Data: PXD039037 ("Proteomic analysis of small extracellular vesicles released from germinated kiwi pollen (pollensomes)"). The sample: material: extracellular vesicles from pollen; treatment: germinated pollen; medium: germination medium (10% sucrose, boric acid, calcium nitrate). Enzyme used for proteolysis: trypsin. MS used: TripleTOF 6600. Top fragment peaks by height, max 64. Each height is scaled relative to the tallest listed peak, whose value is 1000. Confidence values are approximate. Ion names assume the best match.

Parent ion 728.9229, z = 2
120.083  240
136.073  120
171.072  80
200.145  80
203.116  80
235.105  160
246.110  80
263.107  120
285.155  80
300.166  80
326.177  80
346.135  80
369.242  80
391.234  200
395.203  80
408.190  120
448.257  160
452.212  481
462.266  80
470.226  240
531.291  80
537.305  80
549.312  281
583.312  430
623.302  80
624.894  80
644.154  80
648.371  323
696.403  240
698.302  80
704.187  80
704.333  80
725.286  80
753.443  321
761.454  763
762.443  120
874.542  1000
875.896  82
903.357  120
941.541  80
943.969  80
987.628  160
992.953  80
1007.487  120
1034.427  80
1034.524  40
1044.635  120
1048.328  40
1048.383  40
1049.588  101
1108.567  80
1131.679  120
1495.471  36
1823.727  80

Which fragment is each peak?
y3 +PFK (391.23), y4 +G (448.26), y5 +T (549.31), y6 +V (648.37), y7 +L (761.45), y8 +L (874.54), y9 +L (987.63), y10 +G (1044.64), y11 +S (1131.68), b3 +[Gln->pyro-Glu]-QLT (326.18), b5 +SG (470.23), b6 +L (583.31), b7 +L (696.40), y5-H2O (531.29), b5-H2O (452.21), b11-NH3 (1049.59), TSG internal (246.11), immonium F (120.08)

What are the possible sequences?
[Gln->pyro-Glu]-QLTSGLLLVTGPFK
ID confidence: confident, 99%
Lower-ranked matches: none

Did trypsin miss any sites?
No.

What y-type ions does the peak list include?
y3, y4, y5, y6, y7, y8, y9, y10 and y11.